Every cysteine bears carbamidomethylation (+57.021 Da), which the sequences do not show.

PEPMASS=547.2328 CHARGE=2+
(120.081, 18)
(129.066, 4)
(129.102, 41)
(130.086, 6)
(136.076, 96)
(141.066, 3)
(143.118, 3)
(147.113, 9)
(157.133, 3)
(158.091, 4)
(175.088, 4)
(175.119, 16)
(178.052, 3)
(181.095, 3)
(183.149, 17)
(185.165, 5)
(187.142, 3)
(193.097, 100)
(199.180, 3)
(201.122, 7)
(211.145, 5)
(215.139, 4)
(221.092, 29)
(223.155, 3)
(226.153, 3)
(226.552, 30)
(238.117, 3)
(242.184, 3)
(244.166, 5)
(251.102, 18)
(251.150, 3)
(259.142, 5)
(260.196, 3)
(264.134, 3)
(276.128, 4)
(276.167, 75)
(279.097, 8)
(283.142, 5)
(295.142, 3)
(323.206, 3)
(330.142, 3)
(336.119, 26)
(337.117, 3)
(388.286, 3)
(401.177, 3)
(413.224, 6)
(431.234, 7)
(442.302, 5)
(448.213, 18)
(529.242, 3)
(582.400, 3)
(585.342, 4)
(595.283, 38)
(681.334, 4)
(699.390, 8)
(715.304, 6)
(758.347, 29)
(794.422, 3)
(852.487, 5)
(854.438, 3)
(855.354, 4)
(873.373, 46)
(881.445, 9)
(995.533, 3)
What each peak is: imm. F 120.081; imm. Y 136.076; y1-NH3 158.091; y1 175.119; a2 193.097; b2 221.092; internal YD-CO 251.102; y2-NH3 259.142; y2 276.167; internal YD 279.097; b3 336.119; y4 448.213; y5 595.283; y6 758.347; y7 873.373
Proposed sequence: GYDYFGDTR
Confidence: 99%
Modifications: none
Chemical formula: C49H64N12O17
Calculated mass: 1092.4512 Da
Matched intensity: 65%
Backbone bonds with an ion: 6 of 8
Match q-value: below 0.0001
Protein match: Response regulator with CheY-like receiver domain and winged-helix DNA-binding domain (Ferpe_0080, H9U9P9)
Organism: Fervidobacterium pennivorans
Stretches of unproven order: G1-Y2, G6-D7

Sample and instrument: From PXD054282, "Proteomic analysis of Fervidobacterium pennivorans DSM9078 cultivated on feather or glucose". The sample derives from Fervidobacterium pennivorans DSM 9078. Recorded for this sample: strain: DSM 9078; genome: CP003260. Digestion was done with trypsin. The spectra were recorded on Orbitrap Exploris 480.